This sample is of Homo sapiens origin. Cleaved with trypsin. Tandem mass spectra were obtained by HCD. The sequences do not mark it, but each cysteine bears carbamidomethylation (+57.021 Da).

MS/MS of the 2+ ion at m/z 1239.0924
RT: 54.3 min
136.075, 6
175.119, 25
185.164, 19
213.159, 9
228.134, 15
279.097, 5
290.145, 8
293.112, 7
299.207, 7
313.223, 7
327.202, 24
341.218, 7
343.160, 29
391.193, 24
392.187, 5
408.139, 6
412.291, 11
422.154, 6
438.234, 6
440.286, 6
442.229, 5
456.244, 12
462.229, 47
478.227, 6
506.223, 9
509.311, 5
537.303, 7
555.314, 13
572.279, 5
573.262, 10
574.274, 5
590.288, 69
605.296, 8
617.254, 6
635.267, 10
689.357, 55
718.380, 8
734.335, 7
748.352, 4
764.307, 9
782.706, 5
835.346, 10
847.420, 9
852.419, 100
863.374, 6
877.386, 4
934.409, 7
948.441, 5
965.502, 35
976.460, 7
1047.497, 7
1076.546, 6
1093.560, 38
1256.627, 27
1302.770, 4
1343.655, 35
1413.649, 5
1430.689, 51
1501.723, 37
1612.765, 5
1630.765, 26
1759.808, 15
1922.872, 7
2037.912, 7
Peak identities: y1 +R (175.119); y2 +D (290.145); y3 +T (391.193); y4 +A (462.229); y5 +Q (590.288); y6 +V (689.357); y7 +Y (852.419); y8 +I (965.502); y9 +Q (1093.560); y10 +Y (1256.627); y11 +S (1343.655); y12 +S (1430.689); y13 +A (1501.723); y14 +E (1630.765); y15 +E (1759.808); y16 +Y (1922.872); y17 +D (2037.912); b2 +VI (213.159); b4 +GG (327.202); b5 +L (440.286); b6 +D (555.314); b7 +Y (718.380); b8 +E (847.420); b9 +E (976.460); b10 +A (1047.497); y5-H2O (572.279); y5-NH3 (573.262); y12-NH3 (1413.649); y14-H2O (1612.765); b6-H2O (537.303); a2 (185.164); a4 (299.207); a5 (412.291); internal VQ (228.134); internal DY (279.097); internal YE (293.112); internal IGGL (341.218); internal GGLD (343.160); internal DYE (408.139); internal YEE (422.154); imm. Y (136.075)
Putative peptide: VIGGLDYEEASSYQIYVQATDR
Chance of being right: 0.99
Monoisotopic mass: 2476.1758 Da | Share of listed intensity explained: 85% | Bonds covered: 19 of 21 | Protein: Protocadherin alpha-C2 (PCDHAC2, Q9Y5I4) | Location: 319-340 | Organism: Homo sapiens | Observed mass: 2476.170 Da | Residues whose order the peaks leave open: V1-I2